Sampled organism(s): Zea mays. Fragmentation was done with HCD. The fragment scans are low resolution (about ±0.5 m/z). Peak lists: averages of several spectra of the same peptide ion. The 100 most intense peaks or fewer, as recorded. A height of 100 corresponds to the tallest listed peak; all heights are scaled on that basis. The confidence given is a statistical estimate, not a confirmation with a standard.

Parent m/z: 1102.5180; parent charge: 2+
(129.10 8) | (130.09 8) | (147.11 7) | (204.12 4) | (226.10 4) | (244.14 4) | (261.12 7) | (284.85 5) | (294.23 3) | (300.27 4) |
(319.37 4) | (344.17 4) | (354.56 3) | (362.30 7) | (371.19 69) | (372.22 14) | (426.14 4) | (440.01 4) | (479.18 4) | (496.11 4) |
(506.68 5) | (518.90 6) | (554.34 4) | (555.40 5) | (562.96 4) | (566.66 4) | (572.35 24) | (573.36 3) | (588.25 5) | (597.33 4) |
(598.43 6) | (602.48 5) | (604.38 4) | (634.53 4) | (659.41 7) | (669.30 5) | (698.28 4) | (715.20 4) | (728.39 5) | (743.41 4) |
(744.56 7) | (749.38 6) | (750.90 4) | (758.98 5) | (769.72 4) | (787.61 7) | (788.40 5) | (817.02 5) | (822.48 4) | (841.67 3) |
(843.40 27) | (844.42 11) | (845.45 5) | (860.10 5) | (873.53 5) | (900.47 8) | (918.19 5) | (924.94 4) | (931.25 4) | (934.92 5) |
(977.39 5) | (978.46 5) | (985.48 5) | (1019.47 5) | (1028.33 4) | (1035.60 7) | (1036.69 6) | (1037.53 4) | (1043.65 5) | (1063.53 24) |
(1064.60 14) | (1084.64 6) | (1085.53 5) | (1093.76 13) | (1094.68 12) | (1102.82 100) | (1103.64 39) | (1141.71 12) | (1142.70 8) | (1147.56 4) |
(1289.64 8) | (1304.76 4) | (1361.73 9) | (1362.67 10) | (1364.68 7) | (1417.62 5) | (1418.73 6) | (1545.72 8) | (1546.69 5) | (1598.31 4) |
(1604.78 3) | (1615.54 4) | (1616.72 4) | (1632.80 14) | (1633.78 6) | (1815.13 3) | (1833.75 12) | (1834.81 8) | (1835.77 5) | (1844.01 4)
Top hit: RVDPEMDGYPQEQSPLTNK
Conf.: 99%
Modifications: none | Chemical formula: C93H146N26O34S | Matched intensity: 45% | Bonds covered: 12 of 18 | Residues whose order the peaks leave open: R1-D3, P4-E5, P10-E12, P15-L16
Peaks accounted for: {"130.09": "y1-NH3", "147.11": "y1", "244.14": "y2-NH3", "261.12": "y2", "344.17": "y3-H2O", "362.30": "y3", "371.19": "b3", "372.22": "b3 13C", "554.34": "y5-H2O", "555.40": "y5-NH3", "572.35": "y5", "573.36": "y5 13C", "597.33": "b5", "659.41": "y6", "728.39": "b6", "787.61": "y7", "843.40": "b7", "844.42": "b7 13C", "900.47": "b8", "1063.53": "b9", "1064.60": "b9 13C", "1093.76": "p-H2O^2", "1141.71": "y10", "1142.70": "y10 13C", "1304.76": "y11", "1361.73": "y12", "1417.62": "b12", "1545.72": "b13", "1546.69": "b13 13C", "1604.78": "a14", "1632.80": "b14", "1633.78": "b14 13C", "1833.75": "y16", "1834.81": "y16 13C"}